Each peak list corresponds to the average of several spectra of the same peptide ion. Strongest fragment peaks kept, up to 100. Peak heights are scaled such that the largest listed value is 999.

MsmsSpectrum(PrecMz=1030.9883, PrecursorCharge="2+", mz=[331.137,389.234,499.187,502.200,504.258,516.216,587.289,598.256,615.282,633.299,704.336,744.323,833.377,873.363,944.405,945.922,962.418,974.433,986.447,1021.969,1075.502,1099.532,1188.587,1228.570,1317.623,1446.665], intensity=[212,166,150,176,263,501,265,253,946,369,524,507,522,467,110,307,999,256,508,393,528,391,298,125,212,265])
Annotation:
  962.418 y(8)
  615.282 b(6)
  1075.502 y(9)
  704.336 y(6)
  833.377 y(7)
  986.447 b(9)
  744.323 b(7)
  516.216 b(5)
  873.363 b(8)
  1021.969 precursor-H2O++
  1099.532 b(10)
  633.299 y(5)
  945.922 y(16)++
  1188.587 y(10)
  587.289 a(6)
  1446.665 y(12)
  504.258 y(4)
  974.433 y(17)++
  598.256 b(6)-NH3
  331.137 b(3)
  1317.623 y(11)
  389.234 y(3)
  499.187 b(5)-NH3
  1228.570 b(11)
  944.405 y(8)-H2O
Sequence: IGC(cam)GQVEELIEEAEDELK 0.99
Mods: carbamidomethylation on C3
Elemental formula: C86H141N21O35S
Calculated monoisotopic mass: 2059.9620 Da
Share of listed intensity explained: 98%
Backbone bonds with an ion: 14 of 17
Stretches of unproven order: G4-Q5, E16-K18

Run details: Taxon: Zea mays. Peptide fragmentation: CID.